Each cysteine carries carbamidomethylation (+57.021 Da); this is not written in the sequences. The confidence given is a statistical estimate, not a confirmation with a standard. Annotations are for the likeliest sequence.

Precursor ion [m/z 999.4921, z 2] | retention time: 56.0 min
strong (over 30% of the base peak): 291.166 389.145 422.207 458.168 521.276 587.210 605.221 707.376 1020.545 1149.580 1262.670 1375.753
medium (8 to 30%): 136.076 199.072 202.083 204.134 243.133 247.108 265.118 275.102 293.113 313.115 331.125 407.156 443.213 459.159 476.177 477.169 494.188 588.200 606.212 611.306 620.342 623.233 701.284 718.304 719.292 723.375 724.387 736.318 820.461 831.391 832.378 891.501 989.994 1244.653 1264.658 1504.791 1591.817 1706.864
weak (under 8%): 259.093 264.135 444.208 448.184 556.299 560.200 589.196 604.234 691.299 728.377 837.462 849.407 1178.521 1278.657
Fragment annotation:
| m/z | ion |
|---|---|
| 136.076 | imm. Y |
| 202.083 | int. NS |
| 204.134 | y2 |
| 243.133 | int. EI |
| 259.093 | int. EE |
| 265.118 | a2 |
| 275.102 | b2-H2O |
| 291.166 | y3 |
| 293.113 | b2 |
| 313.115 | int. NSE-H2O |
| 331.125 | int. NSE |
| 389.145 | b3-H2O |
| 407.156 | b3 |
| 422.207 | y4 |
| 443.213 | int. LEEA |
| 444.208 | int. NSEI |
| 476.177 | b4-H2O |
| 494.188 | b4 |
| 521.276 | y5 |
| 605.221 | b5-H2O |
| 620.342 | y6 |
| 623.233 | b5 |
| 707.376 | y7 |
| 718.304 | b6-H2O |
| 719.292 | b6-NH3 |
| 736.318 | b6 |
| 820.461 | y8 |
| 831.391 | b7-H2O |
| 832.378 | b7-NH3 |
| 849.407 | b7 |
| 891.501 | y9 |
| 1020.545 | y10 |
| 1149.580 | y11 |
| 1178.521 | b10 |
| 1244.653 | y12-H2O |
| 1262.670 | y12 |
| 1375.753 | y13 |
| 1504.791 | y14 |
| 1591.817 | y15 |
Sequence: Q[Deamidated]YNSEILEEAISVVMSGK (confidence 0.95)
Mods: deamidation on Q1
Theoretical neutral mass: 1996.9663 Da
Mass error: +1.7 ppm
Bonds covered: 15 of 17
Protein: Ligand-dependent corepressor (LCOR, Q96JN0)
Taxon: Homo sapiens
Precursor neutral mass: 1996.970 Da
Stretches of unproven order: Q1-Y2, G17-K18

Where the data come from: Species sampled: Homo sapiens. The protease used was trypsin. How were the ions fragmented? By HCD.